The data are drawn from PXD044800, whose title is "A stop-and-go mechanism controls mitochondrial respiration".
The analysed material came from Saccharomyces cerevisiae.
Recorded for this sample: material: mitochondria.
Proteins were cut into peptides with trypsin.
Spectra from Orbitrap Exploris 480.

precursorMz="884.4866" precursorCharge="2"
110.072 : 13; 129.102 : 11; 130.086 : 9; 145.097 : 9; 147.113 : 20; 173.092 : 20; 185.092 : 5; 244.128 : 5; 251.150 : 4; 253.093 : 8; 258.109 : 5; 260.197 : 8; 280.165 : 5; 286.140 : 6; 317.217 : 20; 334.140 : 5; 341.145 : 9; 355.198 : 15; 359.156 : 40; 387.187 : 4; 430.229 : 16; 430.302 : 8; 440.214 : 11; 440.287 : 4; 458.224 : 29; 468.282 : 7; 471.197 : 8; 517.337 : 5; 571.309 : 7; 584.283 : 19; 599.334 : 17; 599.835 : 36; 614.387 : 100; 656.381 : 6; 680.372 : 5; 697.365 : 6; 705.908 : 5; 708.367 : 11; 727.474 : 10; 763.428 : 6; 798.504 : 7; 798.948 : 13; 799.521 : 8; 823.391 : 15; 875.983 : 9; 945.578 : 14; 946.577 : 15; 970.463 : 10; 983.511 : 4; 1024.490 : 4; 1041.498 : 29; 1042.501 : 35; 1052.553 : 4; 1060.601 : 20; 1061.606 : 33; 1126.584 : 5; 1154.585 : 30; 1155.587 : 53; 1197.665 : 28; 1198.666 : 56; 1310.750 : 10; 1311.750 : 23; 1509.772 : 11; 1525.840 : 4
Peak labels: Imm-H (110.07), y1-H2O (129.10), y1-NH3 (130.09), a2 (145.10), y1 (147.11), b2 (173.09), internal PS (185.09), b3 (244.13), internal IH (251.15), internal HD (253.09), internal AAD (258.11), y2 (260.20), internal ADV (286.14), y3 (317.22), internal DFA (334.14), b4-H2O (341.15), internal PSLG (355.20), b4 (359.16), a5 (430.23), y4 (430.30), b5-H2O (440.21), b5 (458.22), internal PSLGI (468.28), internal HDFA (471.20), y5 (517.34), b6 (571.31), y11 2+ (599.33), y6 (614.39), a7 (680.37), b7 (708.37), y7 (727.47), y8 (798.50), b8 (823.39), prec-NH3 2+ (875.98), y9 (945.58), y9 M+1 (946.58), b9 (970.46), b10 (1041.50), b10 M+1 (1042.50), y10 (1060.60), a11 (1126.58), b11 (1154.59), y11 (1197.67), y12 (1310.75)
Candidates, best first:
  TAADVIHDFAIPSLGIK (confidence 0.99)
Modified residues: none
Theoretical neutral mass: 1766.9567 Da
Error: +1.1 ppm
Explained intensity: 69%
Protein: Cytochrome c oxidase subunit 2 (COX2, P00410)
Species: Saccharomyces cerevisiae
Termini: one end was not made by the enzyme
Order not shown by the fragments: T1-A2